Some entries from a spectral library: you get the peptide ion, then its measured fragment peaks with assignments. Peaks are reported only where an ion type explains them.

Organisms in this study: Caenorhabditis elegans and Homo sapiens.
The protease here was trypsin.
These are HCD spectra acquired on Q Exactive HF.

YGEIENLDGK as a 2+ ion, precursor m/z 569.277
84.045 [0.120] imm(E-18),
84.081 [0.168] imm(K-17),
86.097 [0.556] imm(L/I),
87.056 [0.056] imm(N),
102.056 [0.168] imm(E),
129.103 [0.262] y1-18,
130.087 [0.156] y1-17,
136.076 [1.000] imm(Y),
147.113 [0.269] y1,
186.124 [0.077] y2-18,
187.108 [0.096] y2-17,
193.098 [0.080] a2,
204.134 [0.151] y2,
221.092 [0.253] b2,
319.162 [0.096] y3,
350.135 [0.139] b3,
546.295 [0.080] y5,
675.332 [0.120] y6,
788.417 [0.093] y7,
974.478 [0.110] y9
ID confidence: very high, 99%

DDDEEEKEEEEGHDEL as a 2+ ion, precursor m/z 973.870
231.061 [0.699] b2,
310.113 [0.575] int(GHD),
346.088 [1.000] b3,
374.119 [0.648] int(DEE),
475.129 [0.794] b4,
513.229 [0.551] y4,
604.181 [0.584] b5,
843.799 [0.785] b14^2,
908.332 [0.626] b15^2,
1086.413 [0.491] y9,
1214.509 [0.680] y10
ID confidence: very high, 99%